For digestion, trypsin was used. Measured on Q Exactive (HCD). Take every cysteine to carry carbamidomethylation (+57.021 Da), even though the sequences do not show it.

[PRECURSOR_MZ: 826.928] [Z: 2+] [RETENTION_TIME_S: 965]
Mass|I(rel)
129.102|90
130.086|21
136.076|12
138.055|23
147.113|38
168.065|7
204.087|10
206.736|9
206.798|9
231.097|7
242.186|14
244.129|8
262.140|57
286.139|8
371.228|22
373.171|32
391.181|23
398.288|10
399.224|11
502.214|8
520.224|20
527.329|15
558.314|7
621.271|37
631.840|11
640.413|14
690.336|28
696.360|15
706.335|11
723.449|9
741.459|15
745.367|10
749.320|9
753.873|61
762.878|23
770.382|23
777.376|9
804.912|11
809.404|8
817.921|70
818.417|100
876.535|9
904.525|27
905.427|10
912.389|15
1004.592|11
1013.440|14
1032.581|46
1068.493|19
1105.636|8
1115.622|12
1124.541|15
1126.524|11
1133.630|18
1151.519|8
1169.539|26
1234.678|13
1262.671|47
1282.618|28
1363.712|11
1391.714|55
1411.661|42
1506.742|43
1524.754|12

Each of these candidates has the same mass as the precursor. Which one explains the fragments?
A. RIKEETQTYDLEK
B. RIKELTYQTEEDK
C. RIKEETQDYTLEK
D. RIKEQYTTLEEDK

Best fit: B
Matched b and y ions: 6 for A, 21 for B, 6 for C and 14 for D.

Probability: 99%
Fragment assignments: y1-H2O = 129.102, y1-NH3 = 130.086, imm Y = 136.076, y1 = 147.113, internal TE = 231.097, internal IK = 242.186, y2-H2O = 244.129, y2 = 262.140, internal IKE = 371.228, y3-H2O = 373.171, y3 = 391.181, b3 = 398.288, y4-H2O = 502.214, y4 = 520.224, b4 = 527.329, b9-H2O 2+ = 558.314, y5 = 621.271, b10 2+ = 631.840, b5 = 640.413, b11 2+ = 696.360, b6-H2O = 723.449, b6 = 741.459, b12-NH3 2+ = 745.367, b12 2+ = 753.873, precursor-H2O 2+ = 817.921, precursor-NH3 2+ = 818.417, b7 = 904.525, y7 = 912.389, a8 = 1004.592, y8 = 1013.440, b8 = 1032.581, a9 = 1105.636, b9-H2O = 1115.622, y9 = 1126.524, b9 = 1133.630, a10 = 1234.678, b10 = 1262.671, a11 = 1363.712, b11 = 1391.714, b12 = 1506.742